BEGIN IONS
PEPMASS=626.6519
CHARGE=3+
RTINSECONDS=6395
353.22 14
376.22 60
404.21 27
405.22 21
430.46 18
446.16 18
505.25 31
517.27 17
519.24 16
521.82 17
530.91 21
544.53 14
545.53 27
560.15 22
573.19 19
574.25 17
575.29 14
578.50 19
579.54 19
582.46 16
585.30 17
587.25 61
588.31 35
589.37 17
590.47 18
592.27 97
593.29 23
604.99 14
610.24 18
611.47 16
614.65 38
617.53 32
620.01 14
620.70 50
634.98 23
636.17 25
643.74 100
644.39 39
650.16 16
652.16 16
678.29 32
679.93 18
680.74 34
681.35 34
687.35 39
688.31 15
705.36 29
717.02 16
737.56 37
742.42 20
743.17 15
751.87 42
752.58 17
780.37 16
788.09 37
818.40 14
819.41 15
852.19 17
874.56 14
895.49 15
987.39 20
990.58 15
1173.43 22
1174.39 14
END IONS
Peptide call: RETDDLEQWISEK(+229.16)
Est. probability: 99%
Mods: a TMT 6/10/11-plex tag on K13
Chemical formula: C78[13C]4H129N20[15N]O29
Precursor error: -1.6 ppm
Explained intensity: 41%
Bond coverage: 6 of 12
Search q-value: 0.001
Organism: Homo sapiens
Measured neutral mass: 1876.934 Da
Stretches of unproven order: R1-E7
Annotation: 353.22 -> y4++ | 376.22 -> y1 | 430.46 -> b7++ | 446.16 -> y5++ | 505.25 -> y2 | 587.25 -> b9++ | 592.27 -> y3 | 593.29 -> y3 13C | 620.70 -> p-H2O+++ | 643.74 -> b10++ | 678.29 -> b11-H2O++ | 687.35 -> b11++ | 705.36 -> y4 | 751.87 -> b12++ | 987.39 -> b8 | 1173.43 -> b9 | 1174.39 -> b9 13C

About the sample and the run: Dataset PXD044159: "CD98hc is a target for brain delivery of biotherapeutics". Species sampled: Homo sapiens. The sample was digested using trypsin. Instrument: Orbitrap Fusion (fragmentation by CID). MS2 resolution: low (0.5 m/z tolerance).